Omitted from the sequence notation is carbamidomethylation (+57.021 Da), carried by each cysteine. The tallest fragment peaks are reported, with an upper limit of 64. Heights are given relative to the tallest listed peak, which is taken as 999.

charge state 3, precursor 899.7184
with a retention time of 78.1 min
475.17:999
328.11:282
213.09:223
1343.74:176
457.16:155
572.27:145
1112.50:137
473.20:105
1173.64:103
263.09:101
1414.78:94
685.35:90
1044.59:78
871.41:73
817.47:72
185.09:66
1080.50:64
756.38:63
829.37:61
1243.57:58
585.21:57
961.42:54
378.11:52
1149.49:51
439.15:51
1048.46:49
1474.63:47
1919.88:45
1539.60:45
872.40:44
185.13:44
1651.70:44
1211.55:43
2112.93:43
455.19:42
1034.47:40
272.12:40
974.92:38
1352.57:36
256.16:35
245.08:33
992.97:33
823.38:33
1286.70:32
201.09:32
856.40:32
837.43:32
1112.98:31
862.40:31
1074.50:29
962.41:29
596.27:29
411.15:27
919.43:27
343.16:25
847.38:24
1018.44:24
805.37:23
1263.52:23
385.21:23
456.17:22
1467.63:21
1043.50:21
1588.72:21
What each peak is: 263.09 (y2 +DE), 378.11 (y3 +D), 475.17 (y4 +P), 1112.98 (y19^2+), 473.20 (b4), 572.27 (b5 +V), 685.35 (b6 +L), 756.38 (b7 +A), 871.41 (b8 +D), 1018.44 (b9 +M[Oxidation]), 1149.49 (b10 +M), 872.40 (b15^2+), 245.08 (y2-H2O), 457.16 (y4-H2O), 585.21 (y5-H2O), 455.19 (b4-H2O), 456.17 (b4-NH3), 1588.72 (b14-H2O), 185.09 (internal PD-CO), 185.13 (internal LA), 213.09 (internal PD), 328.11 (internal PDD)
Peptide call: NDKDVLADM[Oxidation]MLNETHGFFQPDDE
Reliability: 80%
Alternative assignments: NDKDVLADMM[Oxidation]LNETHGFFQPDDE 15%
Precursor neutral mass: 2696.133 Da

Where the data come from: This sample is of Sordaria macrospora origin. Recorded for this sample: strain: R19027 (wild type); genotype: wild type; genome: PRJNA391581; material: mycelium; time: 7 days; medium: BMM liquid medium; method: trypsin digestion, pH 8. Enzyme used for proteolysis: trypsin.